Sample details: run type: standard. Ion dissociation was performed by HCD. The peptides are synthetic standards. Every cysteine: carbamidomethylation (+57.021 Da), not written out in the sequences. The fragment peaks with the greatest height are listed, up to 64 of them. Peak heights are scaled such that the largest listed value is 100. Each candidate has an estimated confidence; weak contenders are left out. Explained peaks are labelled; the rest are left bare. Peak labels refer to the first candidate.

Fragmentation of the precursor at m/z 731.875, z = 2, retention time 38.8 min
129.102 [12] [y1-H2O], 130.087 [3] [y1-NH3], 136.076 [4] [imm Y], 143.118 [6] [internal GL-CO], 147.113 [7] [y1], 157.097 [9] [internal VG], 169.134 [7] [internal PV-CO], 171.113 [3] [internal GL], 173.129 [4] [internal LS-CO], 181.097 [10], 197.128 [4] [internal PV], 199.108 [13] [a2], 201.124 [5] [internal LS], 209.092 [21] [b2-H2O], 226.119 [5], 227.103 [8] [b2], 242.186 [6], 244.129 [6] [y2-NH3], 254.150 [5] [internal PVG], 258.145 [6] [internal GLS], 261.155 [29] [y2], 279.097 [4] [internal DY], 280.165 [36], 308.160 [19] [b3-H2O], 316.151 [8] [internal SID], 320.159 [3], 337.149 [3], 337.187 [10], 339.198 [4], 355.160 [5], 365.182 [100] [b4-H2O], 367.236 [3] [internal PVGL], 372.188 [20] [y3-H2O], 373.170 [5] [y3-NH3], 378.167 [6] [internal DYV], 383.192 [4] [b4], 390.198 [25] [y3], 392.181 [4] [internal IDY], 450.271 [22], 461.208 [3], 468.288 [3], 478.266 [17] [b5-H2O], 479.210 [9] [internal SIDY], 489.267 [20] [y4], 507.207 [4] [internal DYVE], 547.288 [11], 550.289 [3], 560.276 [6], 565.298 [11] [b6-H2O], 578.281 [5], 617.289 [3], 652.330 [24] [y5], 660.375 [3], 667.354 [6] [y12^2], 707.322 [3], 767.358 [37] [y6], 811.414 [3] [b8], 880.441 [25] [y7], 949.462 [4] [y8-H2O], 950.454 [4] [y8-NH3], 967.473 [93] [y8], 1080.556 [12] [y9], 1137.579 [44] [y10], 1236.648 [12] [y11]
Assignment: EPVGLSIDYVENK
P(correct): 0.99
Lower-ranked matches: nothing close
Mods: none
Molecular formula: C65H103N15O23
Intensity explained: 82%
Cleavages seen: 12 of 12
Neutral mass: 1461.735 Da
Residues the ladder does not order: none